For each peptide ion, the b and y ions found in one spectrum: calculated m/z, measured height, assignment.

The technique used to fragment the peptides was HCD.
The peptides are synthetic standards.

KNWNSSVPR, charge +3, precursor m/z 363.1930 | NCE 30
136.589,0.05 y2^2+
175.119,0.59 y1
186.124,0.01 y3^2+
215.116,0.03 b3^2+
243.145,0.03 b2
272.172,1.00 y2
371.240,0.29 y3
423.217,0.07 y7^2+
429.224,0.11 b3
458.272,0.32 y4
543.267,0.08 b4
545.304,0.33 y5
659.347,0.12 y6
845.426,0.10 y7

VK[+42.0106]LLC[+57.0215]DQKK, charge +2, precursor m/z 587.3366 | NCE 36
147.113,0.12 y1
270.181,0.85 b2
275.208,0.15 y2
383.265,0.24 b3
403.266,0.16 y3
452.750,0.01 y7^2+
496.349,0.03 b4
518.293,0.15 y4
537.802,0.23 y8^2+
678.324,0.42 y5
791.408,0.65 y6
904.492,1.00 y7
1074.598,0.14 y8

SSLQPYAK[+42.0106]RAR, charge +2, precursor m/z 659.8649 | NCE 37
175.071,0.22 b2
175.119,0.50 y1
246.156,0.12 y2
288.155,0.22 b3
402.257,0.05 y3
416.214,0.18 b4
452.262,0.90 y7^2+
516.291,0.27 y8^2+
572.833,0.26 y9^2+
616.349,0.18 y10^2+
643.400,0.05 y5
806.463,0.12 y6
903.516,1.00 y7
1031.574,0.10 y8
1073.574,0.06 b9
1144.611,0.09 b10

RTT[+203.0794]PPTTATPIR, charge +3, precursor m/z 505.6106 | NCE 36
175.119,1.00 y1
193.132,0.08 y3^2+
385.256,0.72 y3
477.274,0.26 y9^2+
486.303,0.58 y4
557.341,0.72 y5
562.283,0.10 b3
629.338,0.08 y10^2+
658.388,0.60 y6
756.389,0.10 b5
759.436,0.28 y7
856.489,0.14 y8
953.541,0.29 y9

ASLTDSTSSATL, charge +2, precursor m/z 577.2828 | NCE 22
132.102,0.65 y1
159.076,0.09 b2
233.150,1.00 y2
272.160,0.11 b3
373.208,0.32 b4
478.251,0.17 y5
488.235,0.14 b5
575.267,0.12 b6
579.298,0.21 y6
666.330,0.11 y7
676.315,0.08 b7
763.347,0.31 b8
781.357,0.08 y8
850.379,0.09 b9
882.405,0.12 y9
921.416,0.34 b10
995.489,0.06 y10
1022.464,0.37 b11

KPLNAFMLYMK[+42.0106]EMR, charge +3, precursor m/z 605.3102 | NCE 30
175.119,0.09 y1
303.157,0.07 y4^2+
306.159,0.17 y2
336.197,0.04 b6^2+
368.678,0.15 y5^2+
401.718,0.01 b7^2+
435.202,0.30 y3
450.209,0.20 y6^2+
453.282,0.01 b4
458.260,0.01 b8^2+
506.751,0.01 y7^2+
524.319,0.16 b5
605.308,0.91 y4
671.388,0.43 b6
736.348,1.00 y5
738.346,0.02 y11^2+
802.428,0.75 b7
899.411,1.00 y6
915.512,0.54 b8
1012.495,0.26 y7
1078.575,0.20 b9
1143.536,0.06 y8
1209.616,0.05 b10

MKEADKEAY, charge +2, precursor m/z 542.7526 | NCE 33
182.081,0.57 y1
253.118,0.20 y2
260.143,0.38 b2
389.185,0.34 b3
416.697,0.06 b7^2+
452.216,0.24 b8^2+
477.232,0.70 y8^2+
510.256,0.19 y4
575.249,0.19 b5
625.283,0.13 y5
696.320,0.38 y6
703.344,0.06 b6
825.362,1.00 y7
832.387,0.11 b7
903.424,0.17 b8
953.457,0.37 y8

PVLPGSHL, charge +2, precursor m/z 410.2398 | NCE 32
132.102,0.04 y1
197.128,0.88 b2
255.637,0.06 y5^2+
269.161,0.36 y2
310.213,0.10 b3
356.193,0.13 y3
413.214,0.09 y4
510.267,1.00 y5
551.319,0.02 b6
623.351,0.31 y6
722.420,0.04 y7

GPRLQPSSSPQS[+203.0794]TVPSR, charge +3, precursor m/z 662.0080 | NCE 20
359.204,1.00 y3
368.709,0.12 b7^2+
412.225,0.10 b8^2+
455.741,0.38 b9^2+
458.272,0.14 y4
504.267,0.08 b10^2+
552.325,0.35 b5
559.320,0.30 y5
568.296,0.42 b11^2+
716.849,0.35 y12^2+
823.442,0.12 b8
910.474,0.61 b9

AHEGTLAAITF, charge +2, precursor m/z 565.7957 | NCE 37
166.086,0.96 y1
209.103,0.32 b2
267.134,0.87 y2
305.153,0.02 b6^2+
338.146,0.18 b3
340.672,0.03 b7^2+
376.190,0.02 b8^2+
395.167,0.06 b4
496.215,0.18 b5
609.299,0.37 b6
680.336,0.85 b7
751.373,1.00 b8
864.457,0.11 b9
965.505,0.01 b10